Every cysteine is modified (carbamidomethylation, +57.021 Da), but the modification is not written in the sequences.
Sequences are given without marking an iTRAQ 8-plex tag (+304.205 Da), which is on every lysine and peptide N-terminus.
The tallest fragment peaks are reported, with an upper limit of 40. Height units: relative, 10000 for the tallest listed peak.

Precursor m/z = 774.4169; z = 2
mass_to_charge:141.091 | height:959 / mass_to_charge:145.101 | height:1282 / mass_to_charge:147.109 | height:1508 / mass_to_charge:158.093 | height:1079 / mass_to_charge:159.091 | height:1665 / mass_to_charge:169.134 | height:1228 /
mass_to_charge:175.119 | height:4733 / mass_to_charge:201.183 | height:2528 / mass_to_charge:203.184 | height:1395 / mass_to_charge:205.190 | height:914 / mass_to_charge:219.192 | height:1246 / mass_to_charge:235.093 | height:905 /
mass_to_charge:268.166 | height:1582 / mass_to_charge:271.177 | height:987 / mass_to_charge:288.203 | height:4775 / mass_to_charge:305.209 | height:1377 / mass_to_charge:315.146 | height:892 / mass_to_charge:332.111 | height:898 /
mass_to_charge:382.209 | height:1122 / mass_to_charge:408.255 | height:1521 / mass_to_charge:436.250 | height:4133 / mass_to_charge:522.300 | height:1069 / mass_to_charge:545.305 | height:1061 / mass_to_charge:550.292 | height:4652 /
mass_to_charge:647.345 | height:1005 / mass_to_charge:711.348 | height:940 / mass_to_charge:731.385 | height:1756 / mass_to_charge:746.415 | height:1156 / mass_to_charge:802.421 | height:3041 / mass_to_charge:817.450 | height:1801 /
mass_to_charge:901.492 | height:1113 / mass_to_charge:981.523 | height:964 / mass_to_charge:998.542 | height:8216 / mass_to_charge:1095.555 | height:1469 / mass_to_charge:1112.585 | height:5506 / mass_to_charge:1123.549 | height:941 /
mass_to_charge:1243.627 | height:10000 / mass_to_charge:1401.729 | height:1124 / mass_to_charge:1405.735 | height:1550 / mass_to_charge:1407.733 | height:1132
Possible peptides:
#1 MNPVAWQEIR (very strong)
Elemental formula: C62[13C]7H110N19[15N]O18S
Bonds covered: 8 of 9
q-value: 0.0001
What each peak is:
y1-17	158.093
W immonium	159.091
y1	175.119
int PVA	268.166
y2-17	271.177
y2	288.203
int WQ	315.146
int NPVA	382.209
a1	408.255
b1	436.250
a2	522.300
y4	545.305
b2	550.292
b3	647.345
int PVAWQE	711.348
y5	731.385
b4	746.415
y6	802.421
b5	817.450
y7	901.492
y8-17	981.523
y8	998.542
y9-17	1095.555
y9	1112.585

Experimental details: This sample is of Capra hircus origin. The sample: strain: Anhui white goat; material: ovary; itraq mix: prepubertal and pubertal ovaries. Enzyme used for proteolysis: trypsin. The data come from Q Exactive HF.